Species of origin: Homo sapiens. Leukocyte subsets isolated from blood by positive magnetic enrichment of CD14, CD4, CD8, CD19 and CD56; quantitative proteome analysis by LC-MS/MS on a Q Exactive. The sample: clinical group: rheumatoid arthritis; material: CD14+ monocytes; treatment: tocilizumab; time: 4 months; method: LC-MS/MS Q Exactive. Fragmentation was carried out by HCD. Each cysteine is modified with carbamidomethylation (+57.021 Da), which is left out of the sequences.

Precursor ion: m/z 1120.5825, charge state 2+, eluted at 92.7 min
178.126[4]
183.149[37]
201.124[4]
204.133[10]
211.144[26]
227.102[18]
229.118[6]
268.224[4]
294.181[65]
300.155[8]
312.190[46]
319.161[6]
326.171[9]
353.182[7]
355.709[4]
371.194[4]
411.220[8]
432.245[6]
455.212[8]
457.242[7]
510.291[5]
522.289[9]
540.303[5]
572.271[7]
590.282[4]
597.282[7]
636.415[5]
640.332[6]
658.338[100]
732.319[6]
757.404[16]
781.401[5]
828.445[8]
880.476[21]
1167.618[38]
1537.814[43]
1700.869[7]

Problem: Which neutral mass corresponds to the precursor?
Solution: M = (m/z − 1.00728) × 2 = 2239.150 Da.

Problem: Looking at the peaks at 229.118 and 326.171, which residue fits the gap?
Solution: Gap 97.053: proline (P), residue mass 97.053.

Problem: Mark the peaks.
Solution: 204.133 y(2) +GK | 319.161 y(3) +D | 432.245 y(4) +L | 658.338 y(6) +PE | 757.404 y(7) +V | 828.445 y(8) +A | 1167.618 y(11) +PEI | 1537.814 y(15) | 1700.869 y(16) +Y | 229.118 b(2) +DI | 326.171 b(3) +P | 540.303 b(5) +IT | 640.332 y(6)-H2O | 522.289 b(5)-H2O | 201.124 a(2) | 183.149 internal IP-CO | 211.144 internal IP | 227.102 internal PE | 294.181 internal PIT-H2O | 300.155 internal PTT | 312.190 internal PIT | 371.194 internal PTTA | 411.220 internal APEI | 455.212 internal PELD | 510.291 internal PEIAV

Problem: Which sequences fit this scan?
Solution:
- DIPITYPTTAPEIAVPELDGK - 99%

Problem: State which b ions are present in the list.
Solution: b2, b3 and b5.

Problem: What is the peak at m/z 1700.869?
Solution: The signal at m/z 1700.869 is annotated y(16): the last 16 residues (YPTTAPEIAVPELDGK), charge 1+.